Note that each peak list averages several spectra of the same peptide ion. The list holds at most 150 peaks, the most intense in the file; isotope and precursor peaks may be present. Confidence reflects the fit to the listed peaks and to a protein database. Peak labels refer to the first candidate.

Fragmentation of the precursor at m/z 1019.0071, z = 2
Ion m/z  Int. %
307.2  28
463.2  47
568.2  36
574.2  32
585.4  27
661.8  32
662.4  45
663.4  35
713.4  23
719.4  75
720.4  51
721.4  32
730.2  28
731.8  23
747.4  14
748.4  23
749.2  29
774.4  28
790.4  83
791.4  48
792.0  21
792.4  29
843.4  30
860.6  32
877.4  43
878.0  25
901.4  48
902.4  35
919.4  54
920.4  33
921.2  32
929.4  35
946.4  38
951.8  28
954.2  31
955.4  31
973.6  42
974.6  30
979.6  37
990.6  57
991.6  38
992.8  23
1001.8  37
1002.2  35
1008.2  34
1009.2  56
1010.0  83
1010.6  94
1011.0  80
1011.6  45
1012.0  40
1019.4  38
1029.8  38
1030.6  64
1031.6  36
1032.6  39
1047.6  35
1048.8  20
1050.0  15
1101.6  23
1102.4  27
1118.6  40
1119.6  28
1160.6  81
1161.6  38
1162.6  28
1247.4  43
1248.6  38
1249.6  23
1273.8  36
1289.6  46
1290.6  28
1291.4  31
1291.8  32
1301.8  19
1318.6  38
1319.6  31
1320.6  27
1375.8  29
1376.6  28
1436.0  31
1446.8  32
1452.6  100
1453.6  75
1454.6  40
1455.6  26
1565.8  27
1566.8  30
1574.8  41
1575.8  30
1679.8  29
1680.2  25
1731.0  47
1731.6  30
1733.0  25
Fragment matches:
307.2	y2
463.2	y4
585.4	b5
662.4	y6
719.4	y7
748.4	b6
774.4	y14-H2O(2+)
790.4	y8
791.4	y8+i
877.4	b7
919.4	y9
920.4	y9+i
990.6	b8
991.6	b8+i
1010.0	p-H2O(2+)
1047.6	y10
1101.6	b9-NH3
1118.6	b9
1119.6	b9+i
1160.6	y11
1161.6	y11+i
1289.6	y12
1290.6	y12+i
1318.6	b11
1319.6	b11+i
1375.8	b12
1446.8	b13
1452.6	y13
1453.6	y13+i
1565.8	y14
1566.8	y14+i
1574.8	b14
1575.8	b14+i
1679.8	y15
1731.0	b16
Peptide: KTQNIYELQEAGAQGVC[+57.0215]K
Chance of being right: 99%
Alternatives: -
Modifications: carbamidomethylation on C17; Molecular formula: C86H141N25O30S; Explained intensity: 43%

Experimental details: Taxon: Danio rerio. Fragmentation technique: CID. The fragment scans are low resolution (about ±0.5 m/z).